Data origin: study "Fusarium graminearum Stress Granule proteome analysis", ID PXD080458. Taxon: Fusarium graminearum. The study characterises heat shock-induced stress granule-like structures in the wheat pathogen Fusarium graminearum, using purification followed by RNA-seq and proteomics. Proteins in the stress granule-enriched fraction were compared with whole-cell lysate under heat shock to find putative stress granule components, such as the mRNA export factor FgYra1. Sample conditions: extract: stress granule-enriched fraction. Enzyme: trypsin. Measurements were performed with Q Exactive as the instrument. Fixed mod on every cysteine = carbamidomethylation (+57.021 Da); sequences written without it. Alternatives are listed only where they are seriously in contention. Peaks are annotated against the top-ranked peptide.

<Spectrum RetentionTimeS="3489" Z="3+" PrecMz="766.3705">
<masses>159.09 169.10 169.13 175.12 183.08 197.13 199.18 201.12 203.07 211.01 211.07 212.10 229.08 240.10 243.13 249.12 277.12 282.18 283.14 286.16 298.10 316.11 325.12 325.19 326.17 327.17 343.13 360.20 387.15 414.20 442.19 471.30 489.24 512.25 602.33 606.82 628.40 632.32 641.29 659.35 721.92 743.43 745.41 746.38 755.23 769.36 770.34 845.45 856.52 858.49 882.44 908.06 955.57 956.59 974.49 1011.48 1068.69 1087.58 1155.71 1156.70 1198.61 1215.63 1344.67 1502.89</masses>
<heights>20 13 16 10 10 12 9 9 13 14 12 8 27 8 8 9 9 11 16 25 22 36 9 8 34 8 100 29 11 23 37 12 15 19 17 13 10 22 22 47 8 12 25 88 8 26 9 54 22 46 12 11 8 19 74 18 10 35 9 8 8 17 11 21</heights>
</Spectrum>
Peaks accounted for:
| m/z | ion |
|---|---|
| 175.12 | y1 |
| 360.20 | y4 |
| 489.24 | y5 |
| 602.33 | y6 |
| 659.35 | y7 |
| 746.38 | y8 |
| 845.45 | y9 |
| 974.49 | y10 |
| 1087.58 | y11 |
| 1215.63 | y12 |
| 1344.67 | y13 |
| 229.08 | b2 |
| 343.13 | b3 |
| 442.19 | b4 |
| 286.16 | y3-NH3 |
| 1198.61 | y12-NH3 |
| 211.07 | b2-H2O |
| 325.12 | b3-H2O |
| 414.20 | a4 |
| 169.13 | int VP-CO |
| 197.13 | int VP |
| 243.13 | int IE |
| 326.17 | int PVE |
| 512.25 | int PVEW |
| 641.29 | int PVEWE |
| 159.09 | imm. W |
Putative peptide: [Acetyl]-ADNVPVEWEQIEVSGLEGAGR
Assignment confidence: 85%
Lower-ranked matches: anything else (confidence 15%)
Modified residues: acetylation on the N-terminus
Chemical formula: C99H153N27O36
Calculated mass: 2296.0972 Da
Mass error: -3.3 ppm
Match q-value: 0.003
Taxon: Gibberella zeae
Neutral mass: 2296.090 Da